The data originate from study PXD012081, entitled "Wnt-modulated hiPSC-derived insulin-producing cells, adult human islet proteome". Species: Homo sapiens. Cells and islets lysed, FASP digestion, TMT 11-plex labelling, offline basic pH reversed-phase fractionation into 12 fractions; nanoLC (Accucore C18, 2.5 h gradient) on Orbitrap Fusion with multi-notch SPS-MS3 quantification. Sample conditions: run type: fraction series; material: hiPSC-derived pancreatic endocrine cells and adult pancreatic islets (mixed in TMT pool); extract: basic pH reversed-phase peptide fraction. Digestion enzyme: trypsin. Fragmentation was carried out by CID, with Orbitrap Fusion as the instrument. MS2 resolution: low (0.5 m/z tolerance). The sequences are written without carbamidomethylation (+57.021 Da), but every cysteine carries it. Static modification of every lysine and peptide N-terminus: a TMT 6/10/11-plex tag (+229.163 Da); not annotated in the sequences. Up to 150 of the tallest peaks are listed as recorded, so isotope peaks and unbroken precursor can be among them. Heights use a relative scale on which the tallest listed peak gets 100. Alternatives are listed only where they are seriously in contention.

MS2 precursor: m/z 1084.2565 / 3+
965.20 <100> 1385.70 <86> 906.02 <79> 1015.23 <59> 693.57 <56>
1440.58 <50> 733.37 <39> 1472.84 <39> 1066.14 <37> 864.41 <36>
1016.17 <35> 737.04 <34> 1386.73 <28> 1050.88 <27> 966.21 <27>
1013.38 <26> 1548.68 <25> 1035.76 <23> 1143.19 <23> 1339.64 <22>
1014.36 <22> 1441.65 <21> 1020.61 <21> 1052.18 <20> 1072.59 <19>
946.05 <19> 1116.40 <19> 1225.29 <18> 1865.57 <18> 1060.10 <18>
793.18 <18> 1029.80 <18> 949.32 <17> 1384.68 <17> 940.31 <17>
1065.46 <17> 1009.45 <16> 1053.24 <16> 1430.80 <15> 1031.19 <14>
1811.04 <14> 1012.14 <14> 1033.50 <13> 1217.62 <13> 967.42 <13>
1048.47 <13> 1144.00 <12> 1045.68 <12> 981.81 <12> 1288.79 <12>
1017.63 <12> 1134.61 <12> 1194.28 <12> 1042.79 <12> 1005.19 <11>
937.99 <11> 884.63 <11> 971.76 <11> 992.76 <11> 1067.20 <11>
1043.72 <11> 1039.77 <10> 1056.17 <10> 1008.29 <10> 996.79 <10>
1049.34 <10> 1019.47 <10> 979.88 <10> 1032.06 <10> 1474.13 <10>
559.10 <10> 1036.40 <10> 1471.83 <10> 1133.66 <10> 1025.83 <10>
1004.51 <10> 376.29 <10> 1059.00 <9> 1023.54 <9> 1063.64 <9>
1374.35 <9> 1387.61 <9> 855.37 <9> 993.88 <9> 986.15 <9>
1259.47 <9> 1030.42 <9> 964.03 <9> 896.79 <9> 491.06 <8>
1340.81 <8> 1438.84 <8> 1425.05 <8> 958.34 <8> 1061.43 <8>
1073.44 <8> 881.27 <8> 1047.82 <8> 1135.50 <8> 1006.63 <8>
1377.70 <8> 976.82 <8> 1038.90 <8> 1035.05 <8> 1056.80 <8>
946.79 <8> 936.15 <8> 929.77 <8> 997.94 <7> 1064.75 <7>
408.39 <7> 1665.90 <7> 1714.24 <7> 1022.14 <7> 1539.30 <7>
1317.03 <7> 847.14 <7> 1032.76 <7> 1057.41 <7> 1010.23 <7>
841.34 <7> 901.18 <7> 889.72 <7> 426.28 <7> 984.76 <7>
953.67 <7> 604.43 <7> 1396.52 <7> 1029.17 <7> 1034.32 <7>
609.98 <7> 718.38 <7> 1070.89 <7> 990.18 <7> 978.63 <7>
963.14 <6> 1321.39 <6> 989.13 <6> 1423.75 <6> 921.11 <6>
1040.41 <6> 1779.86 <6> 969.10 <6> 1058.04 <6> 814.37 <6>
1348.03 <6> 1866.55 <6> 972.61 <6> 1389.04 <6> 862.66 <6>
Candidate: SSSLEMTPYNTPQLSPATTPANKK
Match probability: 99%
Elemental formula: C134[13C]12H239N32[15N]3O45S | Calculated monoisotopic mass: 3249.7524 Da | Intensity explained: 39% | Bonds covered: 12 of 23 | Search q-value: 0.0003 | Organism: Homo sapiens | Neutral mass: 3249.748 Da | Residues whose order the peaks leave open: S1-S3, L4-M6, P8-Y9, P12-L14, P20-K23
Fragment matches: 376.29 -> y1 | 491.06 -> b3 | 693.57 -> y9(2+) | 733.37 -> y2 or b5 | 737.04 -> y10(2+) | 864.41 -> b6 | 906.02 -> y13(2+) | 965.20 -> b7 | 966.21 -> b7 13C | 981.81 -> b16(2+) | 1013.38 -> y15(2+) | 1015.23 -> y5 | 1016.17 -> y5 13C | 1017.63 -> b17(2+) | 1194.28 -> y18(2+) | 1217.62 -> y7 | 1259.47 -> b22(2+) or y19(2+) | 1288.79 -> y8 | 1339.64 -> b10 | 1340.81 -> b10 13C | 1385.70 -> y9 | 1386.73 -> y9 13C | 1440.58 -> b11 | 1441.65 -> b11 13C | 1472.84 -> y10 | 1811.04 -> y13